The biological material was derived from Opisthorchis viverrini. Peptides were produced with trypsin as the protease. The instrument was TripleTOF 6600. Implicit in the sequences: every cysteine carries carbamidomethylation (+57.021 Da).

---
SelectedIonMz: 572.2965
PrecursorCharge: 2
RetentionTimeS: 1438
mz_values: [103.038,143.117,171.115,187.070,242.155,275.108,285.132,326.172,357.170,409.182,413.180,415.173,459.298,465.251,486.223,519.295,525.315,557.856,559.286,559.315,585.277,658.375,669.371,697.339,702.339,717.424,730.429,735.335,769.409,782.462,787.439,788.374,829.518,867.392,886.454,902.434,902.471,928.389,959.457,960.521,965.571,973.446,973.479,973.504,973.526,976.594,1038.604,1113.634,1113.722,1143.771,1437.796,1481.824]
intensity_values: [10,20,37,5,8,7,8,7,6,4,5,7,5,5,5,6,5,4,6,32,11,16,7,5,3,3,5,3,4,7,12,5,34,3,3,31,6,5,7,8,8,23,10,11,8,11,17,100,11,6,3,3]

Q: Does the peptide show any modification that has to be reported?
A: None.

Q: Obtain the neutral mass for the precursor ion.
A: The value is 1142.578 Da, the product of (m/z − 1.00728) and 2.

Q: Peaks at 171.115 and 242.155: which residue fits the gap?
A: They sit 71.040 apart, and that matches alanine (A) (residue mass 71.037).

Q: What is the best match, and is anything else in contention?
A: GLADEVPSLDK (confidence 0.98)

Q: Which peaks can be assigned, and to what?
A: y5 559.315; y6 658.375; y8 902.434; y9 973.479; b2 171.115; b3 242.155; b4 357.170; b5 486.223; b6 585.277; y7-H2O 769.409; a2 143.117; internal-EVP 326.172

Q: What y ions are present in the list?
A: y5, y6, y8 and y9.